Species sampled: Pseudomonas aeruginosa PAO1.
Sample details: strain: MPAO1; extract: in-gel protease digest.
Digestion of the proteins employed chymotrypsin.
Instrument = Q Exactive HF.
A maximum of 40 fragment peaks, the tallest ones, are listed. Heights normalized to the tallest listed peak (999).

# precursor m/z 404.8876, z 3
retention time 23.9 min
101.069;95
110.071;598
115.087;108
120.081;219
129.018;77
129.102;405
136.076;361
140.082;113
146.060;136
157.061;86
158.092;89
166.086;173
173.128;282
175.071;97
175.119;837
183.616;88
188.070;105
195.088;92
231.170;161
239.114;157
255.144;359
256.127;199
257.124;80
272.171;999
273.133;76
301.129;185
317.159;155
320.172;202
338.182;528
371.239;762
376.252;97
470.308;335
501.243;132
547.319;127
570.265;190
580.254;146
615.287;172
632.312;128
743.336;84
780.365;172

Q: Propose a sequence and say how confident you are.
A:
1. SIHYNQVVPR, almost certain

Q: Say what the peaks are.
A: 272.171 [y2], 175.119 [y1], 371.239 [y3], 110.071 [imm H], 338.182 [b3], 136.076 [imm Y], 255.144 [y2-NH3], 470.308 [y4], 173.128 [a2], 320.172 [b3-H2O], 301.129 [internal HY], 615.287 [b5], 501.243 [b4], 101.069 [imm Q], 158.092 [y1-NH3], 273.133 [internal HY-CO]

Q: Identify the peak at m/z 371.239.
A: m/z 371.239 corresponds to y3, i.e. the last 3 residues (VPR), charge 1+.

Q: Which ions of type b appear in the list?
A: b3, b4 and b5.

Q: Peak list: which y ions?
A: y1, y2, y3 and y4.